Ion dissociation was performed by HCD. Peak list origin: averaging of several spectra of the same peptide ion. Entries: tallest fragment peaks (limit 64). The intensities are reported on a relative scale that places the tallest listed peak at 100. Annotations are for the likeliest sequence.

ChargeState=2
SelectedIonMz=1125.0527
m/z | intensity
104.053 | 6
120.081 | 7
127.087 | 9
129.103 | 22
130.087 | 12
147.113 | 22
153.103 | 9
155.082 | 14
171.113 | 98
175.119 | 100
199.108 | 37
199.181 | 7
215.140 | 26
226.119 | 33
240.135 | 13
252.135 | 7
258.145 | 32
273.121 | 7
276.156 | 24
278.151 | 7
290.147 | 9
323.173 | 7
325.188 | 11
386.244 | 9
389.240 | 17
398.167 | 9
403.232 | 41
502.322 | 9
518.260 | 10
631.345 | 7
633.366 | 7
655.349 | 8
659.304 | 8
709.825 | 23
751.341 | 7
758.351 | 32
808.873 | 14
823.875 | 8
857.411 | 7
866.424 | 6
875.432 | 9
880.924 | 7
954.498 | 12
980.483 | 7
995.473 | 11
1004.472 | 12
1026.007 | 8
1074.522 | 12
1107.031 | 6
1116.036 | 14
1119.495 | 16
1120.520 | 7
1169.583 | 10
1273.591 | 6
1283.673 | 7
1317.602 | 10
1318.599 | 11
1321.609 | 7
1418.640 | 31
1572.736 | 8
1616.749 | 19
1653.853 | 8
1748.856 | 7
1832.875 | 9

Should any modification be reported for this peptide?
Yes; a sodium ion in place of a proton on D16.

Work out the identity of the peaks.
y1 +K = 147.113, y2 +E = 276.156, y3 +I = 389.240, y4 +L = 502.322, y5 +M = 633.366, y8 +AID(na) = 954.498, y14 = 1653.853, y19^2+ = 1026.007, y20^2+ +P = 1074.522, b2 +TP = 199.108, b16 = 1616.749, y1-H2O = 129.103, y1-NH3 = 130.087, y2-H2O = 258.145, y7-NH3 = 866.424, b3-H2O = 278.151, a2 = 171.113, int. PGA = 226.119, int. PPG = 252.135, int. PPGA = 323.173, int. PGAGD = 398.167, imm. M = 104.053

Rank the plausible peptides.
TPPGAGDEIQLTDAIDMLIEK, carrying a sodium ion in place of a proton (+21.982 Da) at an undetermined site
ID confidence: 99%
Alternative assignments: none found

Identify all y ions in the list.
y1, y2, y3, y4, y5, y8, y14, y19 and y20.

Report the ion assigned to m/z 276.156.
m/z 276.156 is due to y2, that is, the last 2 residues (EK), charge 1+.

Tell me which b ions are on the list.
b2 and b16.